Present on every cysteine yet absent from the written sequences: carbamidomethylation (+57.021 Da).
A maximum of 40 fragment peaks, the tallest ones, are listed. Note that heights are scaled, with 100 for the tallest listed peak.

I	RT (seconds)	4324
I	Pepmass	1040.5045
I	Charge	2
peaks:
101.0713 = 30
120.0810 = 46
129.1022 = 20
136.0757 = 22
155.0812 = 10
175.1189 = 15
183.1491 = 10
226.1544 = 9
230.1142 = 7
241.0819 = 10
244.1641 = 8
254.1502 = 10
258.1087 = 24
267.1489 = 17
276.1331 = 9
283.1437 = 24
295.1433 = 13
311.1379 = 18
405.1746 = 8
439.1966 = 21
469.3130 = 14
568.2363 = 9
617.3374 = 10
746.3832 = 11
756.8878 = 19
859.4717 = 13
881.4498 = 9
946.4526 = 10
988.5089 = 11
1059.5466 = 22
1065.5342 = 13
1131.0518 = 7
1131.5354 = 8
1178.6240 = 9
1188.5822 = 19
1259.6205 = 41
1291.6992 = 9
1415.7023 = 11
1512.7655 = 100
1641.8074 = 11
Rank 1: YFQEPGVAEAELEQNLSR
How sure: very strong
Mods: none | Monoisotopic mass: 2078.9909 Da | Intensity explained: 76% | Cleavages seen: 12 of 17 | Protein match: Bifunctional epoxide hydrolase 2 (EPHX2, P34913) | Residues: 386-403 | Species: Homo sapiens | Precursor neutral mass: 2078.994 Da | Stretches of unproven order: Y1-F2, G6-V7, Q14-S17
Marked peaks:
mz,ion
175.1189,y1
617.3374,y5
746.3832,y6
859.4717,y7
988.5089,y8
1059.5466,y9
1188.5822,y10
1259.6205,y11
1415.7023,y13
1512.7655,y14
756.8878,y14^2
1641.8074,y15
311.1379,b2
439.1966,b3
568.2363,b4
283.1437,a2
155.0812,PG internal
230.1142,QE-CO internal
254.1502,PGV internal
258.1087,QE internal
276.1331,FQ internal
405.1746,FQE internal
101.0713,Imm-Q
120.0810,Imm-F
136.0757,Imm-Y

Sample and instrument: Sample from Homo sapiens. Sample conditions: material: liver tissue; method: LC-MS/MS, Q Exactive HF. The peptide ions were fragmented by HCD.